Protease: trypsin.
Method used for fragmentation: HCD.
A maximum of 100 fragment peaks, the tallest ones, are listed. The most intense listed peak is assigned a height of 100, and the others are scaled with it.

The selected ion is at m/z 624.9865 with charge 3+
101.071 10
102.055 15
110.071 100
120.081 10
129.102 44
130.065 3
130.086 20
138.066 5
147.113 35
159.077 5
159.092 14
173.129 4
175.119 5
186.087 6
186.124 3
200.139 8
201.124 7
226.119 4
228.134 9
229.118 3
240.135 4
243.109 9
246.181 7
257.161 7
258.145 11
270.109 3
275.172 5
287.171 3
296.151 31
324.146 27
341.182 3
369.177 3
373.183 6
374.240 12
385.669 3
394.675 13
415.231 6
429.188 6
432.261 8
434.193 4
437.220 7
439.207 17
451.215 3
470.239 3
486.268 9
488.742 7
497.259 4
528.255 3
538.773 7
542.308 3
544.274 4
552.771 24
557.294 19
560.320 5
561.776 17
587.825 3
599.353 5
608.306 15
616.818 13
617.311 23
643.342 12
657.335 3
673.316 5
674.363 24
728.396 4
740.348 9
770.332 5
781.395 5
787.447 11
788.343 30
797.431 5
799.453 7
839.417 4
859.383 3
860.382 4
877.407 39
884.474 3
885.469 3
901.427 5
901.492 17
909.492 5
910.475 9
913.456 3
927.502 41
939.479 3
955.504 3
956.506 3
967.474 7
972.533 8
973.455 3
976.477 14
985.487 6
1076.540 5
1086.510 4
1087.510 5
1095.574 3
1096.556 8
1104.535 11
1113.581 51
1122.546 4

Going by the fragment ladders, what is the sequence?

The precursor at m/z 624.9865, charge 3+, has a neutral mass of 1871.938 Da.

We read the y series from the C-terminus, starting from water plus a proton (19.018):
y1 147.113: +128.095 = K
y2 246.181: +99.068 = V
y3 432.261: +186.080 = W
y4 560.320: +128.059 = Q
y5 674.363: +114.043 = N
y6 787.447: +113.084 = L/I
y7 901.492: +114.045 = N
y8 972.533: +71.041 = A
How far from the last y ion to MH+? 900.41 = residues not identified by this step

The b ladder begins at 1.007 (a proton) and is read from the N-terminus:
b2 159.077: +158.070 = a mass that would fit A + S, or G + T
b3 287.171: +128.094 = K
b4 415.231: +128.060 = Q
b5 544.274: +129.043 = E
b6 673.316: +129.042 = E
b7 788.343: +115.027 = D
b8 901.427: +113.084 = L/I
b10 1086.510: +185.083 = a mass that would fit A + N, or G + Q

These steps get as far as <gap 158.070>KQEEDLANLNQWVK, leaving the gaps open. L = Leu or Ile.

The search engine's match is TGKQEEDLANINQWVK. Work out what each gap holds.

- TG: calculated 158.069, observed 158.070
Calculated mass 1871.938 Da; observed 1871.938 Da.

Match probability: 0.99
Labelled peaks: y1-H2O = 129.10 | y1 = 147.11 | b7 = 788.34 | y5 = 674.36 | y1-NH3 = 130.09 | y7 = 901.49 | imm(E) = 102.06 | imm(W) = 159.09 | b7++ = 394.68 | y6 = 787.45 | imm(Q) = 101.07 | y3 = 432.26 | y8 = 972.53 | y2 = 246.18 | b4 = 415.23 | int. NQW = 429.19 | b2 = 159.08 | y4 = 560.32 | b8 = 901.43 | b7-H2O = 770.33 | b6 = 673.32 | b5 = 544.27 | b10 = 1086.51 | y5-NH3 = 657.34 | y8-NH3 isotope = 956.51 | y8-NH3 = 955.50 | int. NINQ = 470.24 | b8++ = 451.22 | b3 = 287.17 | y4-H2O = 542.31 | int. NQWV = 528.26 | b7-H2O++ = 385.67